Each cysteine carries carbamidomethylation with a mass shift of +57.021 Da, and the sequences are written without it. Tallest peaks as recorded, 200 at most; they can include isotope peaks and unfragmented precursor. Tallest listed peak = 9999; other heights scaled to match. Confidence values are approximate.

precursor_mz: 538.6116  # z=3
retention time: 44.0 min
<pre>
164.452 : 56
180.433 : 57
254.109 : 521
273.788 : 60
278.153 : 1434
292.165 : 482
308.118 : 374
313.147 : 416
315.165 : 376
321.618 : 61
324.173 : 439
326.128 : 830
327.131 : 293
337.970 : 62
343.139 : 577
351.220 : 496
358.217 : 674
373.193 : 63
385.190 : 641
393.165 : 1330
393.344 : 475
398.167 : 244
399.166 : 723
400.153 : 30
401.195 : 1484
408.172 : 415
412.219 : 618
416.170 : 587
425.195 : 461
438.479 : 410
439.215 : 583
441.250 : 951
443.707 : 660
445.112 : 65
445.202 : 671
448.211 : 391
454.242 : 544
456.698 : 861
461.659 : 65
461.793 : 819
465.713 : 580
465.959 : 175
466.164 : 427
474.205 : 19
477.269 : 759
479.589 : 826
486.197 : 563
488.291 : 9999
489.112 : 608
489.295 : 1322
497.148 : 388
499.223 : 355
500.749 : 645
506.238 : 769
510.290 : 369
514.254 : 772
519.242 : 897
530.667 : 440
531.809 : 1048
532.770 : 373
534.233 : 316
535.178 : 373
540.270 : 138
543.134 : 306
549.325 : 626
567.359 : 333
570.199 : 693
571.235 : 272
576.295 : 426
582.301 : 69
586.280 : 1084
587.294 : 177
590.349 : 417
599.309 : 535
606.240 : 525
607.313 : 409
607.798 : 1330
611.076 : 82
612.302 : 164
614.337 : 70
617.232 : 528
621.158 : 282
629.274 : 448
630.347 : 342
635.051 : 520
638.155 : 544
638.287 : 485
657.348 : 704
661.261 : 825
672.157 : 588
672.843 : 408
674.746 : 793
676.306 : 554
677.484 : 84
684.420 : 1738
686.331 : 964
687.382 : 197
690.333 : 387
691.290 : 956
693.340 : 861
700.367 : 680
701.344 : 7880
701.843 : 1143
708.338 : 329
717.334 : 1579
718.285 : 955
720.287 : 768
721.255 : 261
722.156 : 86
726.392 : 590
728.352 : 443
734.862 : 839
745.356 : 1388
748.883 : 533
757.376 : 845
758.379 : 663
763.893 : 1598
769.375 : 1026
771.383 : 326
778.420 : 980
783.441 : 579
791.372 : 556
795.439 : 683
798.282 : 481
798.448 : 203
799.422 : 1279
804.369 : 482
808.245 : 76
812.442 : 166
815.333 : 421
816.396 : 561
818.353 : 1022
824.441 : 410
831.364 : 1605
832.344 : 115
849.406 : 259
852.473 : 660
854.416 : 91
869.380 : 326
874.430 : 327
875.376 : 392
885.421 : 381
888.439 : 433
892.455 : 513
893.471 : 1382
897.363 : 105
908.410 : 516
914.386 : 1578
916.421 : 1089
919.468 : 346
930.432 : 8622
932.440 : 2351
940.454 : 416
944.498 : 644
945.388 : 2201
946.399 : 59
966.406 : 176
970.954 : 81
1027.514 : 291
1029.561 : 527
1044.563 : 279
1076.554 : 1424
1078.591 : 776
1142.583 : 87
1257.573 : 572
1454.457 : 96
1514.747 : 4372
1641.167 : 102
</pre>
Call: VIGMHFMNPVPIMK
P(correct): 90%
Other contenders: none found
Elemental formula: C74H120N18O16S3
Monoisotopic mass: 1612.8292 Da
Matched intensity: 35%
Bond coverage: 11 of 13
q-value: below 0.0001
Measured neutral mass: 1612.813 Da
Residues the ladder does not order: F6-M7, M13-K14
Assignments:
m/z 278.153: y2+
m/z 326.128: internal GMH
m/z 327.131: internal GMH M+1
m/z 439.215: internal IGMH
m/z 441.250: internal VPIM
m/z 465.713: b8++
m/z 488.291: y4+
m/z 489.295: y4+ M+1
m/z 514.254: b9++
m/z 607.313: y10++
m/z 612.302: b11++
m/z 672.843: y11++
m/z 684.420: y6+
m/z 701.344: y12++
m/z 701.843: y12++ M+1
m/z 798.448: y7+
m/z 816.396: b7+
m/z 930.432: b8+
m/z 1076.554: y9+
m/z 1514.747: y13+

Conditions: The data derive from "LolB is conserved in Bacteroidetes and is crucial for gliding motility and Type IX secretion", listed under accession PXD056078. The analysed material came from Flavobacterium johnsoniae. The enzyme used for digestion was trypsin. Mass spectrometer: timsTOF Pro.